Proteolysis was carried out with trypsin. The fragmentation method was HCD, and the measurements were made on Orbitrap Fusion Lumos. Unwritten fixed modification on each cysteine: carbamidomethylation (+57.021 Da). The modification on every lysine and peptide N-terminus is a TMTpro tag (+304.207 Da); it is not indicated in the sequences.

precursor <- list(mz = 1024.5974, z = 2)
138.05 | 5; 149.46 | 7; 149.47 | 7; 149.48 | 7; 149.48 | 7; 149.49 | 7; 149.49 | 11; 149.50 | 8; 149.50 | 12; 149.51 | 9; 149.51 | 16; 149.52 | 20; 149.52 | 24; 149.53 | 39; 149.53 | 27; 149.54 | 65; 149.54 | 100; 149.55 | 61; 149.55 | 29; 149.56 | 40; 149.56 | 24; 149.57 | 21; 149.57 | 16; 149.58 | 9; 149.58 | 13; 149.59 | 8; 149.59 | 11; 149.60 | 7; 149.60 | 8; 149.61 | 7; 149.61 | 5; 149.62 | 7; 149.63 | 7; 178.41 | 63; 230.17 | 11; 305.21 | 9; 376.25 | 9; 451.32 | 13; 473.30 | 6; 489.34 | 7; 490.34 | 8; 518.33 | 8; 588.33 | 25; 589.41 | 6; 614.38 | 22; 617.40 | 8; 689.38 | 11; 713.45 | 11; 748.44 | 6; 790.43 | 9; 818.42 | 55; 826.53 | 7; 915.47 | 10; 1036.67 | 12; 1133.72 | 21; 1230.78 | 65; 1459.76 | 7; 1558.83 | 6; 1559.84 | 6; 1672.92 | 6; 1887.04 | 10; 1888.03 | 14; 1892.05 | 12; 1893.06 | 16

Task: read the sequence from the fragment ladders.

The precursor ion at m/z 1024.5974 carries charge 2+, so its neutral mass is 2047.180 Da.

Reading from the C-terminal end, the y series starts at water plus a proton (19.018):
y1 451.32: +432.30 = K(+304.21)
y2 614.38: +163.06 = Y
y3 713.45: +99.07 = V
y4 826.53: +113.08 = L/I
y6 1036.67: +210.14 = a gap, perhaps L/I + P
y7 1133.72: +97.05 = P
y8 1230.78: +97.06 = P
Remaining mass between the last y ion and MH+: 817.41 = a stretch of undetermined residues

b ions, from the N-terminus, starting at a proton (1.007):
b2 473.30: +472.29 = a gap, perhaps A + P, after taking off the terminal +304.21
b3 588.33: +115.03 = D
b4 689.38: +101.05 = T
b5 818.42: +129.04 = E
b6 915.47: +97.05 = P

That gives [472.29]DTEPP[210.14]LVYK; these steps do not settle the rest. Leu and Ile weigh the same, so both are written L.

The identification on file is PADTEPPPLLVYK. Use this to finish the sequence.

(tmtpro)-PA weighs 472.297, for the gap of 472.29.
PL weighs 210.137, for the gap of 210.14.
The whole peptide comes to 2047.185 Da, against 2047.180 measured.

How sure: 99%
Annotation: 451.32 y1; 614.38 y2; 713.45 y3; 826.53 y4; 1036.67 y6; 1133.72 y7; 1230.78 y8; 473.30 b2; 588.33 b3; 689.38 b4; 818.42 b5; 915.47 b6; 790.43 a5; 518.33 int PPPLL; 617.40 int PPPLLV; 305.21 cleaved tag